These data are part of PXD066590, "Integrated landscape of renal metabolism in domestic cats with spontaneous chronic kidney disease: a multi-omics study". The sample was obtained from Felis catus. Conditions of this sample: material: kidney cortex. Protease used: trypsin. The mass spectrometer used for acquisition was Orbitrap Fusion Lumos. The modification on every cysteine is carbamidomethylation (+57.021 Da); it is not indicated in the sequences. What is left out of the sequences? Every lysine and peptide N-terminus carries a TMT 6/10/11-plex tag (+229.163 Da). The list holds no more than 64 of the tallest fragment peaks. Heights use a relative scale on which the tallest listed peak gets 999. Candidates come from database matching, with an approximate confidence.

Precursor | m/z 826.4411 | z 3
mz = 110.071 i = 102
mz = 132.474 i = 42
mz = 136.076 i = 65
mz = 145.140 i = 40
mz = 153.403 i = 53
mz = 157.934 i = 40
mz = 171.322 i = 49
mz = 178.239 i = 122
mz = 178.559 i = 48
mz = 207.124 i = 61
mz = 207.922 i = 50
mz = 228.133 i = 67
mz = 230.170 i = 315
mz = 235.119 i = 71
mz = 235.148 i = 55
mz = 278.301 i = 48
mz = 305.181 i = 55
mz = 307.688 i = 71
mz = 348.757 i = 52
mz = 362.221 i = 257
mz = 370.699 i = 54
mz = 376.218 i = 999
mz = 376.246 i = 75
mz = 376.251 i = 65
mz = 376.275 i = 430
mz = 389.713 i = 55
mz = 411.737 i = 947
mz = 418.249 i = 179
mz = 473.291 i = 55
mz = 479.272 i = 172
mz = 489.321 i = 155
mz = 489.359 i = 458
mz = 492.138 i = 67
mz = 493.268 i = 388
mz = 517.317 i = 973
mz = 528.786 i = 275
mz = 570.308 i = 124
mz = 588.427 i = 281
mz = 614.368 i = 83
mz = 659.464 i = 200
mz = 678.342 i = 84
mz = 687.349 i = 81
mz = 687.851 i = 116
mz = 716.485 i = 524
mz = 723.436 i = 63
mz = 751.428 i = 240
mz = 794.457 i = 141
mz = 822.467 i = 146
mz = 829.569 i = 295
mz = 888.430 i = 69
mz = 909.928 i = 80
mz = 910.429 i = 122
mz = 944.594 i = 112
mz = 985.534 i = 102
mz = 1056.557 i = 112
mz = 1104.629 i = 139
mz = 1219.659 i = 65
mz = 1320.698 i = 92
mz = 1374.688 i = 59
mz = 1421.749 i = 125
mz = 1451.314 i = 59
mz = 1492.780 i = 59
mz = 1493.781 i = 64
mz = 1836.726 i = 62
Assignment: STVPHAYATTDCDLGAVLK, confident
Elemental formula: C103[13C]8H179N25[15N]2O34S; Calculated monoisotopic mass: 2476.3038 Da; Precursor error: -0.9 ppm; Explained intensity: 83%; Protein match: Dihydrolipoamide acetyltransferase component of pyruvate dehydrogenase complex (PDHX, A0ABI7YLK9); Position in protein: 352-370; Protein's organism: Felis catus; Measured neutral mass: 2476.301 Da
Matched peaks:
- 376.28: y1
- 489.36: y2
- 588.43: y3
- 659.46: y4
- 716.49: y5
- 829.57: y6
- 944.59: y7
- 1104.63: y8
- 1219.66: y9
- 1320.70: y10
- 1421.75: y11
- 1492.78: y12
- 418.25: b2
- 517.32: b3
- 614.37: b4
- 751.43: b5
- 376.22: b5(2+)
- 822.47: b6
- 411.74: b6(2+)
- 985.53: b7
- 493.27: b7(2+)
- 1056.56: b8
- 528.79: b8(2+)
- 687.35: b11(2+)
- 909.93: b15(2+)
- 570.31: b9-H2O(2+)
- 678.34: b11-H2O(2+)
- 489.32: a3
- 723.44: a5
- 207.12: internal PH-CO
- 228.13: internal GAV
- 235.12: internal PH
- 492.14: internal TDCD
- 110.07: immonium H
- 136.08: immonium Y
- 230.17: cleaved tag
- 687.85: b11(2+) 13C
- 910.43: b15(2+) 13C
- 1493.78: y12 13C